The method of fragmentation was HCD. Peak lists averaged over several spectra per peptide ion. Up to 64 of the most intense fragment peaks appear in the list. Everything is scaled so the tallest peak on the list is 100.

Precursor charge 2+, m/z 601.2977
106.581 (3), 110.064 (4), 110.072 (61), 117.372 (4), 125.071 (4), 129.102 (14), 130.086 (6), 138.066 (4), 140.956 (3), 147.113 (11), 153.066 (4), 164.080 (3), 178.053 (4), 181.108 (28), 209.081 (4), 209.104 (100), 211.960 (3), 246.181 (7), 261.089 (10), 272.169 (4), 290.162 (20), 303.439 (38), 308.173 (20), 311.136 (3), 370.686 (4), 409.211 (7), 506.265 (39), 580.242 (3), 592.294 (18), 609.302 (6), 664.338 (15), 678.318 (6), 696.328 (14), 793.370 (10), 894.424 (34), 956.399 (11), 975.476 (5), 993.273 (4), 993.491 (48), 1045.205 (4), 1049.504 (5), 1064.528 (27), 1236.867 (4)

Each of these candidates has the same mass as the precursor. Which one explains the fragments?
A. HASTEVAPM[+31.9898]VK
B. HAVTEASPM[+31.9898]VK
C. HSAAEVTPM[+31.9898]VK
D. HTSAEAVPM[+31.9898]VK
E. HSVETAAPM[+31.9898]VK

HAVTEASPM[+31.9898]VK, choice B. Match counts for b and y ions: 10 for A, 14 for B, 8 for C, 8 for D and 8 for E.

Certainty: 99%
Peak labels:
y1: 147.11
y2: 246.18
y4: 506.27
y6: 664.34
y8: 894.42
y9: 993.49
y10: 1064.53
b2: 209.10
b3: 308.17
b4: 409.21
b6: 609.30
b7: 696.33
b8: 793.37
b9: 956.40
y1-H2O: 129.10
y1-NH3: 130.09
y9-H2O: 975.48
b3-H2O: 290.16
b7-H2O: 678.32
a2: 181.11
parent-H2O²⁺: 592.29
PM[+31.9898] internal: 261.09
Imm-H: 110.07